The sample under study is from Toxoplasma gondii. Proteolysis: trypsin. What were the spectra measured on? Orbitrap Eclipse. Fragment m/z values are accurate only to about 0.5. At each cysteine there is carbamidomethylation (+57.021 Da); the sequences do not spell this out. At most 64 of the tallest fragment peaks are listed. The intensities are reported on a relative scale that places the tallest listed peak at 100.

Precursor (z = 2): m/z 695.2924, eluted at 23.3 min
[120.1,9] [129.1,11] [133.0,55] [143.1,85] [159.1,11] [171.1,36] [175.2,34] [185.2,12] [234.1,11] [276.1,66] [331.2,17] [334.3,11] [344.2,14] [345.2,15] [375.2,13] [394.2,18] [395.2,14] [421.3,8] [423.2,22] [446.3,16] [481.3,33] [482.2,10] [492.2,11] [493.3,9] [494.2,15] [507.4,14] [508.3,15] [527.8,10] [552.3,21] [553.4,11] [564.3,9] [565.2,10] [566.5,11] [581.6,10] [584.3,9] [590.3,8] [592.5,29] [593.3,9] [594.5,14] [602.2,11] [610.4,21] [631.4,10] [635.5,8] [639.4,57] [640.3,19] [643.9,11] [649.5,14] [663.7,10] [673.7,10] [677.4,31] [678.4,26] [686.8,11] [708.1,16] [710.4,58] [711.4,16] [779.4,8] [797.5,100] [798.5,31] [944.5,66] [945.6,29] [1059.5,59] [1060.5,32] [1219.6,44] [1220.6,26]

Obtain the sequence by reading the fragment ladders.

Precursor: m/z 695.2924; charge: 2+; neutral mass: 1388.570 Da.

y series, reading in from the C-terminus, initial value water plus a proton (19.018):
y2 234.1: +215.1 = a gap consistent with K/Q + S, or N + T
y3 394.2: +160.1 = C(+57.02)
y4 481.3: +87.1 = S
y5 552.3: +71.0 = A
y6 639.4: +87.1 = S
y7 710.4: +71.0 = A
y8 797.5: +87.1 = S
y9 944.5: +147.0 = F
y10 1059.5: +115.0 = D
y11 1219.6: +160.1 = C(+57.02)
From the last y ion to the intact peptide (MH+): 170.0 = a gap consistent with A + V, or G + L/I

b ladder (N-terminus first), start = proton (1.007):
b2 171.1: +170.1 = a gap consistent with A + V, or G + L/I
b3 331.2: +160.1 = C(+57.02)
b4 446.3: +115.1 = D
b5 593.3: +147.0 = F

From these steps alone: [gap 170.1]CDFSASASC[gap 215.1].

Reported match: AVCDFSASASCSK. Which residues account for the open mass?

The gap of 170.1 is AV, calculated 170.106.
The gap of 215.1 is SK, calculated 215.127.
Total: 1388.570 Da calculated, 1388.570 Da from the precursor.

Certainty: near certain
Fragment annotation: 234.1 (y2), 394.2 (y3), 481.3 (y4), 552.3 (y5), 639.4 (y6), 710.4 (y7), 797.5 (y8), 944.5 (y9), 1059.5 (y10), 1219.6 (y11), 610.4 (y11^2), 171.1 (b2), 331.2 (b3), 446.3 (b4), 593.3 (b5), 129.1 (y1-18), 779.4 (y8-18), 143.1 (a2), 565.2 (a5), 120.1 (F immonium), 482.2 (y4+i), 640.3 (y6+i), 711.4 (y7+i), 798.5 (y8+i), 945.6 (y9+i), 1060.5 (y10+i), 1220.6 (y11+i)